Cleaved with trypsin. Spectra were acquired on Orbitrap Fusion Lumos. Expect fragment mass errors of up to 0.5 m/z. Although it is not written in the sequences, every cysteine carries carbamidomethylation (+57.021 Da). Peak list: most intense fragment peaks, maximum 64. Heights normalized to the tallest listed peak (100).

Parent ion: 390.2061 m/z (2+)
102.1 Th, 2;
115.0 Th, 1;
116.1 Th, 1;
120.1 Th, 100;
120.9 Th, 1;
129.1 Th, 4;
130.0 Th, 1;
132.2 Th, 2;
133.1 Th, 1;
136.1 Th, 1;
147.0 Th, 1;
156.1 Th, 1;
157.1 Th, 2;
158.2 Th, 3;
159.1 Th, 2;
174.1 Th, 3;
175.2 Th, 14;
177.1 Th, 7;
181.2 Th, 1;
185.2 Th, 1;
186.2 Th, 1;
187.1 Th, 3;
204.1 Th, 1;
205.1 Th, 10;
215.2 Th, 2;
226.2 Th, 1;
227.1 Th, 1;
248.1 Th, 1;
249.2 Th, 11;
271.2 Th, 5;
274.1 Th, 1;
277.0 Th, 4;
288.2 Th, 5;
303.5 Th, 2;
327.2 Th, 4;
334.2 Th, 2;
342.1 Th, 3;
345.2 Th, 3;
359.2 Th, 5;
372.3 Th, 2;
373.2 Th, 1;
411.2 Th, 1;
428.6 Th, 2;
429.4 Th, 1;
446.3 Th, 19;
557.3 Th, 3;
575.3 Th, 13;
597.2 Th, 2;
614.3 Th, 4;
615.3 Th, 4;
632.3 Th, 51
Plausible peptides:
#1 FGESALR | 99%
Calculated monoisotopic mass: 778.3974 Da
Matched intensity: 45%
Neutral mass: 778.398 Da
Peak annotations:
y1-NH3	158.2
y1	175.2
a2	177.1
b2-H2O	187.1
b2	205.1
y2-NH3	271.2
y2	288.2
y3-NH3	342.1
y3	359.2
y4	446.3
y5-H2O	557.3
y5	575.3
y6-H2O	614.3
y6	632.3